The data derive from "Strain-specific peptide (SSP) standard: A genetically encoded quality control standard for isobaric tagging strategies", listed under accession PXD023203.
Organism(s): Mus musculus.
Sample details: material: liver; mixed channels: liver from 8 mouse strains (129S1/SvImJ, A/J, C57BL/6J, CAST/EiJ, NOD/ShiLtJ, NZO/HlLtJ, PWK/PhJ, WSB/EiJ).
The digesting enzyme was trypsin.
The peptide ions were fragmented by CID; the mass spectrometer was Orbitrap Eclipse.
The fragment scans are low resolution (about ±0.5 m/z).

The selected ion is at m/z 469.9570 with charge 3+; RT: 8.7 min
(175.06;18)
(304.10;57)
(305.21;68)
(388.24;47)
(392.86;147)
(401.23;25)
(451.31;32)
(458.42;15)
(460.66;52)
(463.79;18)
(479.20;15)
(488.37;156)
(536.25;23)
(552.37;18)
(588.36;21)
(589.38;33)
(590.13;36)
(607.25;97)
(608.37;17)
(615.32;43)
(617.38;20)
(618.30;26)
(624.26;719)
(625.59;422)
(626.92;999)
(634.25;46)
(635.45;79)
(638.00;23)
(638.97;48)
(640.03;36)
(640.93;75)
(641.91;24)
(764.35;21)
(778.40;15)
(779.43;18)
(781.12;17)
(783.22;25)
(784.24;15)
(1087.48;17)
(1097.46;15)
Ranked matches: {"(tmtpro)-SGSAPPRK(tmtpro)": "90%"}
Chemical formula: C49[13C]14H108N14[15N]4O17
Explained intensity: 4%
Backbone bonds with an ion: 2 of 7
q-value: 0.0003
Protein match: Solute carrier family 2, facilitated glucose transporter member 2 (Slc2a2, P14246)
Location: 502-509
Marked peaks:
451.31,y1
536.25,b3
607.25,b4 or y2